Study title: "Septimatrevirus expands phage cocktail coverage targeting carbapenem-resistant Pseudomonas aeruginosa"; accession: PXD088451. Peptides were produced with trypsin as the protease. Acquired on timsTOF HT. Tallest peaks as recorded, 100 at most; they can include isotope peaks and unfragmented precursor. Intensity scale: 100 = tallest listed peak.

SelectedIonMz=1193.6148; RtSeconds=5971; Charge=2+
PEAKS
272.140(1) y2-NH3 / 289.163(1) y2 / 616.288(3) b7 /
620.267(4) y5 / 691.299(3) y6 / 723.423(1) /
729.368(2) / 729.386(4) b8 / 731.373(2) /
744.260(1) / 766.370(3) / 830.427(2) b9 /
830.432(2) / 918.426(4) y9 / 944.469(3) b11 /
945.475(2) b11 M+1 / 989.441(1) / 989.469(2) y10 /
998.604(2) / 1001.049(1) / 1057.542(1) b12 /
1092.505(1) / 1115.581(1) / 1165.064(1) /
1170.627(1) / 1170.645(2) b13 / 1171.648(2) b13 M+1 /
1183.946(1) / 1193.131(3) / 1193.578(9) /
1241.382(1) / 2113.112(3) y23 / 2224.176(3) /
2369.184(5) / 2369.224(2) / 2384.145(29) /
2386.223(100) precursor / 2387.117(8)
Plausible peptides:
1. N[+0.9840]SAITGAITGGLLGGLAGGLASDENR (prob. 0.85)
Mass error: +0.6 ppm
Intensity explained: 62%
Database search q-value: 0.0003